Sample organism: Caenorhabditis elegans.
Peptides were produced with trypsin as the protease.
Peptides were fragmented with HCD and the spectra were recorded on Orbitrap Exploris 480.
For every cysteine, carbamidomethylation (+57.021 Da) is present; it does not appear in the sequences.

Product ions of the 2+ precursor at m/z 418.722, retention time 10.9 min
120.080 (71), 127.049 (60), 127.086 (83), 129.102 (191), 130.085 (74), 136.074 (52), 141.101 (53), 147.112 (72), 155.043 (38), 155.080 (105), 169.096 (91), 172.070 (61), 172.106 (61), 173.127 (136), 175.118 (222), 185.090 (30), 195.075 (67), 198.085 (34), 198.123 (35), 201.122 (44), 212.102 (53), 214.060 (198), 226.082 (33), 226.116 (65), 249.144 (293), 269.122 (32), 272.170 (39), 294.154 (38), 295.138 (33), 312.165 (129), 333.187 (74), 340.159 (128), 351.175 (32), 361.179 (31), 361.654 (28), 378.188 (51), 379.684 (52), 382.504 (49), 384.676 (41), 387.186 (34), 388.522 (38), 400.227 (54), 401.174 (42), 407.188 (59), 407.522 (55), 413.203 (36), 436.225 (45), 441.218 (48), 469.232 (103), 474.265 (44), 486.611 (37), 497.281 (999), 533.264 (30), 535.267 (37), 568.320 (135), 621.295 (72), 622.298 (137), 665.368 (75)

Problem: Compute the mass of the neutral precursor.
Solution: Using (m/z − 1.00728) × 2, the mass is 835.429 Da.

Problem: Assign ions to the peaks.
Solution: 175.118 -> y(1); 272.170 -> y(2); 400.227 -> y(4); 497.281 -> y(5); 249.144 -> y(5)^2; 568.320 -> y(6); 665.368 -> y(7); 333.187 -> y(7)^2; 172.070 -> b(3); 269.122 -> b(4); 340.159 -> b(5); 312.165 -> a(5); 127.086 -> internal GP-28; 141.101 -> internal PA-28; 155.080 -> internal GP; 169.096 -> internal PA; 212.102 -> internal GGP; 226.116 -> internal GPA

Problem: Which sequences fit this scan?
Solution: GGGPAPGAPR
Est. probability: 0.99

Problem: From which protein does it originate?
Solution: Thioredoxin domain-containing protein (CELE_Y55F3AR.2, Q9N357), residues 214 to 223.

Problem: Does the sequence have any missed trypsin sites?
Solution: Zero.

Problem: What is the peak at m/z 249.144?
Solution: m/z: 249.144 | Ion: y(5)^2 | Description: the last 5 residues (PGAPR), charge 2+